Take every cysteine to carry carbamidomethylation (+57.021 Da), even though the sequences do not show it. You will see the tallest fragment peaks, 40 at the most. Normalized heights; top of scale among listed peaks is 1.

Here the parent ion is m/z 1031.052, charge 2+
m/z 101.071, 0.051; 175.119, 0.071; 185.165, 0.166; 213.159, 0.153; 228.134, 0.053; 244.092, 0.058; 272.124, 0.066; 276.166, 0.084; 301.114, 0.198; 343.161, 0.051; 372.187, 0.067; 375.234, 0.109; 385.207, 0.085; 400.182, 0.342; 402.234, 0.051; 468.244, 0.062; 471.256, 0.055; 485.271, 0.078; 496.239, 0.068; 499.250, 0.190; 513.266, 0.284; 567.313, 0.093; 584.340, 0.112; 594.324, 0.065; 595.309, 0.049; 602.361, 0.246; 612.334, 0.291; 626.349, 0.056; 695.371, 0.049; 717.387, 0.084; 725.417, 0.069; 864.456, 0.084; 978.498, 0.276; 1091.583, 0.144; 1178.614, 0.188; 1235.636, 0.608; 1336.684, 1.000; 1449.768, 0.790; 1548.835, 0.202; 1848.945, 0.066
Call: IVGDQVITGSINFDNIVTR
Posterior probability: 99%
Mods: none
Stretches of unproven order: I1-V2, G3-D4, N15-I16
Peaks accounted for:
m/z 101.071, 0.051 (Imm-Q); 175.119, 0.071 (y1); 185.165, 0.166 (a2); 213.159, 0.153 (b2); 228.134, 0.053 (int. QV); 244.092, 0.058 (int. DQ); 272.124, 0.066 (int. VGD); 276.166, 0.084 (y2); 301.114, 0.198 (int. GDQ); 343.161, 0.051 (int. DQV); 372.187, 0.067 (int. GSIN); 375.234, 0.109 (y3); 385.207, 0.085 (b4); 400.182, 0.342 (int. VGDQ); 402.234, 0.051 (unknown); 468.244, 0.062 (unknown); 471.256, 0.055 (unknown); 485.271, 0.078 (a5); 496.239, 0.068 (b5-NH3); 499.250, 0.190 (unknown); 513.266, 0.284 (b5); 567.313, 0.093 (unknown); 584.340, 0.112 (a6); 594.324, 0.065 (b6-H2O); 595.309, 0.049 (b6-NH3); 602.361, 0.246 (y5); 612.334, 0.291 (b6); 626.349, 0.056 (unknown); 695.371, 0.049 (unknown); 717.387, 0.084 (y6); 725.417, 0.069 (b7); 864.456, 0.084 (y7); 978.498, 0.276 (y8); 1091.583, 0.144 (y9); 1178.614, 0.188 (y10); 1235.636, 0.608 (y11); 1336.684, 1.000 (y12); 1449.768, 0.790 (y13); 1548.835, 0.202 (y14); 1848.945, 0.066 (y17)

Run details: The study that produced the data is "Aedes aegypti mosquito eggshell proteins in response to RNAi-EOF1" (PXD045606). The sample is from Aedes aegypti aegypti. Conditions of this sample: material: eggshell from mature ovarian follicles; extract: 6 M guanidine hydrochloride extraction, gel band; time: 4 days after blood meal. Cleaved with trypsin. Mass spectrometer used: Q Exactive Plus.